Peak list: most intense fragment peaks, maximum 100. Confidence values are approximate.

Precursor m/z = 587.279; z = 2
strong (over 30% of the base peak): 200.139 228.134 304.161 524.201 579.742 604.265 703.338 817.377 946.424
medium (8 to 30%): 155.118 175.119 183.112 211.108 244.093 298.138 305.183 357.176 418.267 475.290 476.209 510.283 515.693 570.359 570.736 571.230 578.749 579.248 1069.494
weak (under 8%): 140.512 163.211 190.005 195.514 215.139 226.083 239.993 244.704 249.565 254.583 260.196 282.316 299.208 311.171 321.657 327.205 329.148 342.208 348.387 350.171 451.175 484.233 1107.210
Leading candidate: NIENVQGDER
Chance of being right: 50%
Alternatives: NLENVQGDER - 50%
Mass alone cannot separate the I and L versions.
Marked peaks under the best match:
175.119,y1 +R
304.161,y2 +E
476.209,y4 +GD
604.265,y5 +Q
703.338,y6 +V
817.377,y7 +N
946.424,y8 +E
228.134,b2 +NI
357.176,b3 +E
211.108,b2-17
200.139,a2
226.083,internal EN-18
244.093,internal EN

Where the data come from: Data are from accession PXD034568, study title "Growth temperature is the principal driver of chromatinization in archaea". Sample details: organism: Methanomassiliicoccus luminyensis; strain: DSM 25720; material: cells; extract: whole cell extract; time: 10 days growth. Digestion: trypsin. Run on Q Exactive, fragmented with HCD.